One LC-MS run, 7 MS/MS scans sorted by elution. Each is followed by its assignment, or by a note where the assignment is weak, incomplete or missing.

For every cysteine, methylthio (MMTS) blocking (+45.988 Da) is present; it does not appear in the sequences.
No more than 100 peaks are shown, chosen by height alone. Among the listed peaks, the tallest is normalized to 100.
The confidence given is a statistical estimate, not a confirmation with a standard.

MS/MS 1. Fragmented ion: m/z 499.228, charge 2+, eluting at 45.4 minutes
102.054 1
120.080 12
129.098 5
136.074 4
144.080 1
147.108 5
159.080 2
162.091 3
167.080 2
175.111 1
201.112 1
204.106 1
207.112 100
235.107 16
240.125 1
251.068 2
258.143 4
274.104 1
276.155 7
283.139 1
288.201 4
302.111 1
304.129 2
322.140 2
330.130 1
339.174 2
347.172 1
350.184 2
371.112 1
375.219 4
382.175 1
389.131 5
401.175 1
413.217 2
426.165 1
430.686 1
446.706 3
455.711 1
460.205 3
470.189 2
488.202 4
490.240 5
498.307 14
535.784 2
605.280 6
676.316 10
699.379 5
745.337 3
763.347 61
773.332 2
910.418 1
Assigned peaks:
y2+ +EK	276.16
y5+ +DDV	605.28
y6+ +A	676.32
y7+ +S	763.35
y7++	382.18
y8+ +F	910.42
y8++	455.71
b2+ +SF	235.11
b3+ +S	322.14
y2-H2O+	258.14
y7-H2O+	745.34
y8-H2O++	446.71
b3-H2O+	304.13
a2+	207.11
SAD internal	274.10
DDV internal	330.13
SADD internal	389.13
immonium E	102.05
immonium F	120.08
Candidates, best first:
- SFSADDVEK (prob. 0.99)
Calculated mass: 996.4400 Da
Cleavage: one end was not made by the enzyme

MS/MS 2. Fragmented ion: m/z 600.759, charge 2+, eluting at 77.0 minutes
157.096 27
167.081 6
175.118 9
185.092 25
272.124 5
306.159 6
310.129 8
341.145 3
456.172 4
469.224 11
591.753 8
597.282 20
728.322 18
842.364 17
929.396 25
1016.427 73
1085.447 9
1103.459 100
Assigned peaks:
y1+ +R	175.12
y2+ +M	306.16
y3+ +Y	469.22
y4+ +Q	597.28
y5+ +M	728.32
y6+ +N	842.36
y7+ +S	929.40
y8+ +S	1016.43
y9+ +S	1103.46
b2+ +PS	185.09
b3+ +S	272.12
y9-H2O+	1085.45
b2-H2O+	167.08
b4-H2O+	341.15
b5-NH3+	456.17
a2+	157.10
parent-H2O++	591.75
Candidates, best first:
- PSSSNMQYMR (prob. 0.99)
Calculated mass: 1199.5063 Da
Cleavage: one end was not made by the enzyme

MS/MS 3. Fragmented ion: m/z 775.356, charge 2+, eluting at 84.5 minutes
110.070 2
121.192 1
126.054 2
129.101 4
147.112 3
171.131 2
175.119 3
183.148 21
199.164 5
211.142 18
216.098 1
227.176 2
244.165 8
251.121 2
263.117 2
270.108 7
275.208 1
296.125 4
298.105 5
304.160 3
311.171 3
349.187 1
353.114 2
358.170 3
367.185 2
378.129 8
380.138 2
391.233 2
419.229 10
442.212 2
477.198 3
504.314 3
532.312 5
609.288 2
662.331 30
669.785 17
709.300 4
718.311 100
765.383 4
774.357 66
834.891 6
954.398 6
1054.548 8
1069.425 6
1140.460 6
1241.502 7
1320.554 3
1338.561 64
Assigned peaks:
y1+ +R	175.12
y2+ +E	304.16
y7+	954.40
y8+ +D	1069.43
y9+ +A	1140.46
y10+ +T	1241.50
y11+ +P	1338.56
y11++	669.79
y12++ +P	718.31
b2+ +LP	211.14
y11-H2O+	1320.55
y12-H2O++	709.30
b4-H2O+	391.23
a2+	183.15
Candidates, best first:
- LPPTADFNEMEER picked at isotope +1 (prob. 0.99)
Calculated mass: 1547.6926 Da
Source protein: M20_dimer domain-containing protein (HPBE_LOCUS10515, A0A183FRN9)

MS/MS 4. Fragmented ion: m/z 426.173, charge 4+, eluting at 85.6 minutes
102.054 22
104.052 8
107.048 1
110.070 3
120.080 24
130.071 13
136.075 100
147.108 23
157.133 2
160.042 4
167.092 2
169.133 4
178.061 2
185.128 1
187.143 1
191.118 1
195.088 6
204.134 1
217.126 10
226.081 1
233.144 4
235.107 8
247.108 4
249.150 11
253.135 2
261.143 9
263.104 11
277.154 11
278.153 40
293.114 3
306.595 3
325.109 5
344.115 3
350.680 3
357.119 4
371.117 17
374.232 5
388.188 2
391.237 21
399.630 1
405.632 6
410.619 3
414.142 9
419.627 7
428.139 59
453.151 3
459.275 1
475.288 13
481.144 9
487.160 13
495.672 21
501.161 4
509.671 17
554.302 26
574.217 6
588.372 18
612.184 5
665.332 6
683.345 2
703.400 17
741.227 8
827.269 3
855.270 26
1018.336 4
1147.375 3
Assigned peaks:
y2+ +MK	278.15
y3+ +L	391.24
y4+ +Y	554.30
y5+ +E	683.35
b2+ +GH	195.09
b4+ +CH	481.14
b5+ +M	612.18
b5++	306.60
b6+ +E	741.23
b6++	371.12
b7+ +N	855.27
b7++	428.14
b8+ +Y	1018.34
b8++	509.67
b9+ +E	1147.38
y5-H2O+	665.33
b7-NH3++	419.63
b8-NH3++	501.16
a2+	167.09
a4+	453.15
YL internal	277.15
YE internal	293.11
immonium E	102.05
immonium M	104.05
immonium H	110.07
immonium Y	136.08
Candidates, best first:
- GHCHMENYEYLMK picked at isotope +1 (prob. 0.99)
Calculated mass: 1699.6615 Da
Source protein: ShKT domain-containing protein (HPBE_LOCUS3711, A0A183FC18)

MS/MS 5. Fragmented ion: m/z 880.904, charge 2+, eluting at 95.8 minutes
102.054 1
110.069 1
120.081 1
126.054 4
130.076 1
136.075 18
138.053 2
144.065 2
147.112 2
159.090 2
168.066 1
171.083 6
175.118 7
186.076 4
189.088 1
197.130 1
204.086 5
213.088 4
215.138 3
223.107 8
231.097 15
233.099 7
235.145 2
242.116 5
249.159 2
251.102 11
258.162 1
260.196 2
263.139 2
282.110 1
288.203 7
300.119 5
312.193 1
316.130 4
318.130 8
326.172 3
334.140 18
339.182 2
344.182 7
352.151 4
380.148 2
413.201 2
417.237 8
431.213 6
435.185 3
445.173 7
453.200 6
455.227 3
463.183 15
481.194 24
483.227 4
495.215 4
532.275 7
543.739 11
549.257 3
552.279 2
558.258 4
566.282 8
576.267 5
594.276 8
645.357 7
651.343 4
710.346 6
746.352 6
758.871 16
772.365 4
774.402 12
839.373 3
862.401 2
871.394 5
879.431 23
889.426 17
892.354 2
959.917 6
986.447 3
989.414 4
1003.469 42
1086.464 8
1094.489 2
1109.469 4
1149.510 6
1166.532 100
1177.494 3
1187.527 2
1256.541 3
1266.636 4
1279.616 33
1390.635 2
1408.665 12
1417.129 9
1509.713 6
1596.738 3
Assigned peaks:
y1+ +R	175.12
y2+ +I	288.20
y4+ +DE	532.28
y5+ +L	645.36
y6+ +E	774.40
y7+ +D	889.43
y8+ +N	1003.47
y9+ +Y	1166.53
y10+ +I	1279.62
y11+ +E	1408.67
y12+ +T	1509.71
y13+ +S	1596.74
b2+ +YS	251.10
b3+ +T	352.15
b4+ +E	481.19
b5+ +I	594.28
b7+ +YN	871.39
y8-NH3+	986.45
y9-NH3+	1149.51
y11-H2O+	1390.64
y12-H2O++	746.35
b3-H2O+	334.14
b4-H2O+	463.18
b5-H2O+	576.27
a2+	223.11
a4+	453.20
a5+	566.28
ST internal	189.09
TE-H2O internal	213.09
TE internal	231.10
STE-H2O internal	300.12
STE internal	318.13
TEI-H2O internal	326.17
TEI internal	344.18
STEI internal	431.21
immonium E	102.05
immonium Y	136.08
Candidates, best first:
- YSTEIYNDELDEIR picked at isotope +1 (prob. 0.75)
- YSTEIYNDELDELR picked at isotope +1 (prob. 0.25)

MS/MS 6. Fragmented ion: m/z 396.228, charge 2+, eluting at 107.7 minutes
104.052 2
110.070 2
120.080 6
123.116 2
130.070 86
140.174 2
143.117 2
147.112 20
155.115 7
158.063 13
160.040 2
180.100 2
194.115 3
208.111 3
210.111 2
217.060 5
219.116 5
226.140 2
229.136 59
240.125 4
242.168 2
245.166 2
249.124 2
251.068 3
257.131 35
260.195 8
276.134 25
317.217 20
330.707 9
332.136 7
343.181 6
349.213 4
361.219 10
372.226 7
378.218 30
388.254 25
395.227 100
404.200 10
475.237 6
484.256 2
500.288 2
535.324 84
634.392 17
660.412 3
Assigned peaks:
y1+ +K	147.11
y2+ +L	260.20
y3+ +G	317.22
y4+ +A	388.25
y5+ +F	535.32
y6+ +V	634.39
b1+ +(+26.02)-M	158.06
b2+ +V	257.13
b3+ +F	404.20
b4+ +A	475.24
a1+	130.07
a2+	229.14
FAG internal	276.13
immonium M	104.05
immonium F	120.08
Candidates, best first:
- (+26.02)-MVFAGLK (prob. 0.90)
Calculated mass: 790.4411 Da

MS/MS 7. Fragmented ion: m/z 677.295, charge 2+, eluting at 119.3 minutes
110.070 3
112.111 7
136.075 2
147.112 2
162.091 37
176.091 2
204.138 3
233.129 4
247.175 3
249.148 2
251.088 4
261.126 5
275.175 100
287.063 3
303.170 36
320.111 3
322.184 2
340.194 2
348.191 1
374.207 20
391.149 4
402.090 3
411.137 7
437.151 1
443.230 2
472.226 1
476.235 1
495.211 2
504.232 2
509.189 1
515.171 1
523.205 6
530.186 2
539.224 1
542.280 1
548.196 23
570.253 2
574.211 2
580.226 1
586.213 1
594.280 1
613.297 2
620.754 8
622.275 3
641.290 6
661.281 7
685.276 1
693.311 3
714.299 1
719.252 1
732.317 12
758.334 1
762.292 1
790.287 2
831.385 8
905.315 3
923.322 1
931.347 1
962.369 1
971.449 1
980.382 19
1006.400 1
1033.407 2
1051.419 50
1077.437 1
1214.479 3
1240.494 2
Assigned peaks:
y1+ +K	147.11
y3+ +CD	411.14
y4+ +H	548.20
y5+ +I	661.28
y6+ +A	732.32
y7+ +V	831.39
y8+ +C	980.38
y9+ +A	1051.42
y10+ +Y	1214.48
b2+ +(+26.02)-IY	303.17
b3+ +A	374.21
b4+ +C	523.21
b5+ +V	622.28
b6+ +A	693.31
b8++ +IH	472.23
y4-H2O+	530.19
y6-H2O+	714.30
y8-H2O+	962.37
y9-H2O+	1033.41
a1+	112.11
a2+	275.18
a4+	495.21
a5+	594.28
HC internal	287.06
ACV internal	320.11
ACVA internal	391.15
HCD internal	402.09
IHCD internal	515.17
immonium H	110.07
immonium Y	136.08
Candidates, best first:
- (+26.02)-IYACVAIHCDK (prob. 0.35)

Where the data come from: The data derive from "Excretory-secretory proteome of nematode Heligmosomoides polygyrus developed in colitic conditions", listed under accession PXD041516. In terms of species, the sample is from Heligmosomoides polygyrus bakeri. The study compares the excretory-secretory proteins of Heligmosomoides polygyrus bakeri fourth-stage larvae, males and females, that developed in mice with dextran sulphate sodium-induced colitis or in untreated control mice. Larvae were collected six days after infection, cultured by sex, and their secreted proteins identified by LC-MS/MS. The digestion used trypsin. Instrument | LTQ Orbitrap Elite.